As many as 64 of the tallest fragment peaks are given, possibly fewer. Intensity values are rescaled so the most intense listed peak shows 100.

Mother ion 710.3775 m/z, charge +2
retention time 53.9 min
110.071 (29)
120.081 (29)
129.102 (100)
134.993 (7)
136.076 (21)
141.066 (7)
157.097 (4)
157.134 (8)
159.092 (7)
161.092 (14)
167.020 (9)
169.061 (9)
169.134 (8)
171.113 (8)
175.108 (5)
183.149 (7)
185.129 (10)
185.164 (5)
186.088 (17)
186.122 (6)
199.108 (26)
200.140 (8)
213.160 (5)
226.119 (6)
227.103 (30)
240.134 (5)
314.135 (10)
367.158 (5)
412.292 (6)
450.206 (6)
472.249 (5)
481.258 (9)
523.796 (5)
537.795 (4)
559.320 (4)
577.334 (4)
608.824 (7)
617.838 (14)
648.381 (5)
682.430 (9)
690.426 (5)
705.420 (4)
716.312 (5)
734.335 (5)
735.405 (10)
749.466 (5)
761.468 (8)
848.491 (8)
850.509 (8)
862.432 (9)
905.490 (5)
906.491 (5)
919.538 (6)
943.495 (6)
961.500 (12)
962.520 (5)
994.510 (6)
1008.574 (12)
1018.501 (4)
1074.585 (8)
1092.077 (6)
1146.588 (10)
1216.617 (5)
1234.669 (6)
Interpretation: ANPESATTFKVLAA
Est. probability: 0.90
PTMs: none
Precursor mass error: -0.1 ppm
Share of listed intensity explained: 21%
Bond coverage: 5 of 13
Fragment annotation:
110.071 (29) unassigned
120.081 (29) imm. F
129.102 (100) unassigned
134.993 (7) unassigned
136.076 (21) unassigned
141.066 (7) unassigned
157.097 (4) unassigned
157.134 (8) unassigned
159.092 (7) unassigned
161.092 (14) y2
167.020 (9) unassigned
169.061 (9) b2-NH3
169.134 (8) unassigned
171.113 (8) unassigned
175.108 (5) unassigned
183.149 (7) unassigned
185.129 (10) unassigned
185.164 (5) unassigned
186.088 (17) b2
186.122 (6) unassigned
199.108 (26) unassigned
200.140 (8) unassigned
213.160 (5) unassigned
226.119 (6) unassigned
227.103 (30) unassigned
240.134 (5) unassigned
314.135 (10) int. PES
367.158 (5) unassigned
412.292 (6) int. KVLA
450.206 (6) unassigned
472.249 (5) unassigned
481.258 (9) unassigned
523.796 (5) unassigned
537.795 (4) unassigned
559.320 (4) unassigned
577.334 (4) unassigned
608.824 (7) unassigned
617.838 (14) y12 2+
648.381 (5) unassigned
682.430 (9) unassigned
690.426 (5) unassigned
705.420 (4) unassigned
716.312 (5) unassigned
734.335 (5) unassigned
735.405 (10) unassigned
749.466 (5) unassigned
761.468 (8) unassigned
848.491 (8) unassigned
850.509 (8) y8
862.432 (9) unassigned
905.490 (5) unassigned
906.491 (5) unassigned
919.538 (6) unassigned
943.495 (6) unassigned
961.500 (12) unassigned
962.520 (5) unassigned
994.510 (6) unassigned
1008.574 (12) y10
1018.501 (4) unassigned
1074.585 (8) unassigned
1092.077 (6) unassigned
1146.588 (10) b11
1216.617 (5) unassigned
1234.669 (6) y12

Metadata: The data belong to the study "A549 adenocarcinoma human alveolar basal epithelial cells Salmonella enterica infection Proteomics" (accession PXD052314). Species in the dataset: Escherichia coli and Homo sapiens. Experimental condition: strain: A549; material: cells. These are peptides measured without any protease digest. MS2 spectra: HCD, acquired on Orbitrap Exploris 480.